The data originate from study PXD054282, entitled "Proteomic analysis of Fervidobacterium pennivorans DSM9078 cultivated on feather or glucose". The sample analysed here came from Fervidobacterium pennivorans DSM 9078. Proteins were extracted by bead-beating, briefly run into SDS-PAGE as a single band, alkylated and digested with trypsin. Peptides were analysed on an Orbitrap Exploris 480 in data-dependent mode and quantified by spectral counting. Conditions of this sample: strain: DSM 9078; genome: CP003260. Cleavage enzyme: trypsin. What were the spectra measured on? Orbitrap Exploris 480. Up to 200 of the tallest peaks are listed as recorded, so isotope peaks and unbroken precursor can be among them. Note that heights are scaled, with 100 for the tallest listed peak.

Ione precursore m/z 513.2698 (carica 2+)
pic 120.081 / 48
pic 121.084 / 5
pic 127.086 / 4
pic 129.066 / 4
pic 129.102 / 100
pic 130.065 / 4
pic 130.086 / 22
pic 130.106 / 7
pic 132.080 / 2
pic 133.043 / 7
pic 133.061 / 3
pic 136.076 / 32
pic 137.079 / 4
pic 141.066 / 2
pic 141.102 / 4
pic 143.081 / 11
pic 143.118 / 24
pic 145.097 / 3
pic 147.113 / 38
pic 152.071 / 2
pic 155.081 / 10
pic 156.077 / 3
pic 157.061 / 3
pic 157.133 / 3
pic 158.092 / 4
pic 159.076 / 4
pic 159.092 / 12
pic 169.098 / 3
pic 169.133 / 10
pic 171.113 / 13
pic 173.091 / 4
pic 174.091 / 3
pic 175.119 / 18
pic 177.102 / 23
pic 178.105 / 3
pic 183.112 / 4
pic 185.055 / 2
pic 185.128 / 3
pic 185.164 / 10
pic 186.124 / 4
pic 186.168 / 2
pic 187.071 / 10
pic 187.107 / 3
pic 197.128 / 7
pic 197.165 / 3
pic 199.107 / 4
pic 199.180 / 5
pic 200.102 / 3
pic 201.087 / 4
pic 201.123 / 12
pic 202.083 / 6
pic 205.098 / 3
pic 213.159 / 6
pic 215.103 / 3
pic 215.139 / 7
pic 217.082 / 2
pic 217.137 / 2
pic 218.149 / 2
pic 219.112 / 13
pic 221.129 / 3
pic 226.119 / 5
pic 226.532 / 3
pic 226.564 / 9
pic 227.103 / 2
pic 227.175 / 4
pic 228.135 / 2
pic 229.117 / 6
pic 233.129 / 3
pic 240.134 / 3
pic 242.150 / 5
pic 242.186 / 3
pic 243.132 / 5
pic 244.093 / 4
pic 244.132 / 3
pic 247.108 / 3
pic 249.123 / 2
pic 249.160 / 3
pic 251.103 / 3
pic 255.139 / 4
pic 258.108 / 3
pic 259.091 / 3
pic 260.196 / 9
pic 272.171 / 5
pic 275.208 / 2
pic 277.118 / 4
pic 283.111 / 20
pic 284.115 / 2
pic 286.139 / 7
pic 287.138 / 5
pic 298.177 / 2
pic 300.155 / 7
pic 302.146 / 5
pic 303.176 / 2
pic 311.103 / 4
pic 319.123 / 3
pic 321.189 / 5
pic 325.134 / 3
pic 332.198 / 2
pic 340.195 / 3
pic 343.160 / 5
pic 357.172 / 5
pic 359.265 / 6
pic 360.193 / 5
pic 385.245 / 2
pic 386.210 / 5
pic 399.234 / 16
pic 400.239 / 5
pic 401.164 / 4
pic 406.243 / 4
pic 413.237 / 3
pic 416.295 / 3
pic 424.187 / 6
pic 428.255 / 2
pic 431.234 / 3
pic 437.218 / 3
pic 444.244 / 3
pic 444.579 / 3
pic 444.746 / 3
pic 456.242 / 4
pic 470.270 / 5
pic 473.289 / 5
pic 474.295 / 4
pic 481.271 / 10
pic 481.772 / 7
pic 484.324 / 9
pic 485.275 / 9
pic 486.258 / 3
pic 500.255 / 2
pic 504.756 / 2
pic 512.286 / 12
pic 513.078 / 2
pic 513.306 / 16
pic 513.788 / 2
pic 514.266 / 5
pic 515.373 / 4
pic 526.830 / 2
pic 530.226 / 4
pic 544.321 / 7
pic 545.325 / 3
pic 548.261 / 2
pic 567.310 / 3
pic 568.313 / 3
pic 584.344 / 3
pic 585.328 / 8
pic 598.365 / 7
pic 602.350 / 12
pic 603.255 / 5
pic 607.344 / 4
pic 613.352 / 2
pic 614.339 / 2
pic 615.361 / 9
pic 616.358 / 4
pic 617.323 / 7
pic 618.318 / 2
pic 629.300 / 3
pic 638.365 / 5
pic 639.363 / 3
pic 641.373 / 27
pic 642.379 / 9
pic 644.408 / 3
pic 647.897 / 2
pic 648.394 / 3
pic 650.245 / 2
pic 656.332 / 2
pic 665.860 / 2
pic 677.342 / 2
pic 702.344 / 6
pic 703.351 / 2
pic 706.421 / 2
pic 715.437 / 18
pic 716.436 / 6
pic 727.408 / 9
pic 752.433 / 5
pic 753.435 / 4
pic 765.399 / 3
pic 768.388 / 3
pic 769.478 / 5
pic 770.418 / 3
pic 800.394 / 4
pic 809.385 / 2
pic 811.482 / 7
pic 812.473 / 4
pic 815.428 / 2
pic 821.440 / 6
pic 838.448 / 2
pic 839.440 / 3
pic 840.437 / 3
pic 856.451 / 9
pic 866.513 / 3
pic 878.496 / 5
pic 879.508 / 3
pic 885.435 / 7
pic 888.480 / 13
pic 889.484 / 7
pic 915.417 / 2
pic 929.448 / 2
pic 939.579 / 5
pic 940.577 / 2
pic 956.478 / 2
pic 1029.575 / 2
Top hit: M[Oxidation]YLQDVIK (almost certain)
Formula: C46H76N10O14S | Calculated monoisotopic mass: 1024.5263 Da | Error: -1.2 ppm | Intensity explained: 28% | Bonds covered: 6 of 7 | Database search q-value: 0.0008 | Protein: Glycine--tRNA ligase alpha subunit (glyQ, H9UCQ6) | Residues: 1-8 | Taxon: Fervidobacterium pennivorans | Measured neutral mass: 1024.525 Da
Fragment assignments:
m/z 129.102: y1-18
m/z 147.113: y1
m/z 136.076: Y immonium
m/z 130.086: y1-17
m/z 283.111: a2
m/z 715.437: y6
m/z 602.350: y5
m/z 481.271: parent-64(2+)
m/z 260.196: y2
m/z 585.328: y5-17
m/z 481.772: parent-64(2+) isotope
m/z 130.106: y1-18 isotope
m/z 716.436: y6 isotope
m/z 702.344: b6-64
m/z 359.265: y3
m/z 424.187: b3
m/z 360.193: b3-64
m/z 878.496: y7
m/z 311.103: b2
m/z 137.079: Y immonium isotope
m/z 242.186: y2-18
m/z 584.344: y5-18
m/z 431.234: y7-17(2+)
m/z 247.108: b2-64
m/z 504.756: parent-17(2+)
m/z 650.245: b5-17
m/z 284.115: a2 isotope
m/z 703.351: b6-64 isotope
m/z 815.428: b7-64
Likely co-fragmented peptide: GLEEIVNPR [z=2] - b2 171.113, y1 175.119, y2 272.171, b3 300.155, y5 598.365, y6 727.408, y7 856.451